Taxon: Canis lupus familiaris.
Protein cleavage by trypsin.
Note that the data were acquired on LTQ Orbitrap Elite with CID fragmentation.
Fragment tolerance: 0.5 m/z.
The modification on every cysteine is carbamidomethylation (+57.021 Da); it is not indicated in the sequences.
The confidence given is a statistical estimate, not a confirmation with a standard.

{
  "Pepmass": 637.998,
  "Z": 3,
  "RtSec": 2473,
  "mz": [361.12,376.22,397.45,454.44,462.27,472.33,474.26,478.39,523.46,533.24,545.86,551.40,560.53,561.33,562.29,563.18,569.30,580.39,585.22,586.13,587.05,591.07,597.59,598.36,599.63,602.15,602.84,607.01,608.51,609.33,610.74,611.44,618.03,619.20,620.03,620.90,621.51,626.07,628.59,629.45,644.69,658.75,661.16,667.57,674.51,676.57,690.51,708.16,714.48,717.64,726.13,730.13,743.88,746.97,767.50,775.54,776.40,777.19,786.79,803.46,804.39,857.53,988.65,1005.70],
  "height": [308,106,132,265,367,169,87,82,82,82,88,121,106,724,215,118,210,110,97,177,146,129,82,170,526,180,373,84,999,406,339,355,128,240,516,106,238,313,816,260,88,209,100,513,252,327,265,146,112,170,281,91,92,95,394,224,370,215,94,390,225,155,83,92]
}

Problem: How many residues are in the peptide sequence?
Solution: Residues: 19.

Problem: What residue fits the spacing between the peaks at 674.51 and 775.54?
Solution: Gap: 101.03 | Match: threonine (T) | Residue mass: 101.05

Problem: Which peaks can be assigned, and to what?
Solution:
561.33	y5
620.03	b13++
776.40	b16++
462.27	y4
676.57	b14++
361.12	y3
726.13	b15++
454.44	b10++
674.51	y6
775.54	y7
562.29	y5 isotope
569.30	b12++
1005.70	y9
474.26	b5-H2O

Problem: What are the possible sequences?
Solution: LGHSPASGSITETIVTGER
Assignment confidence: 0.99
Other candidates: nothing close

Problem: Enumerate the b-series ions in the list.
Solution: b10, b12, b13, b14, b15 and b16.

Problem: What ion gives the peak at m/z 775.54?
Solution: The peak at m/z 775.54 is assigned to y7, which represents the last 7 residues (TIVTGER), charge 1+.

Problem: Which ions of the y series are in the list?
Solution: y3, y4, y5, y6, y7 and y9.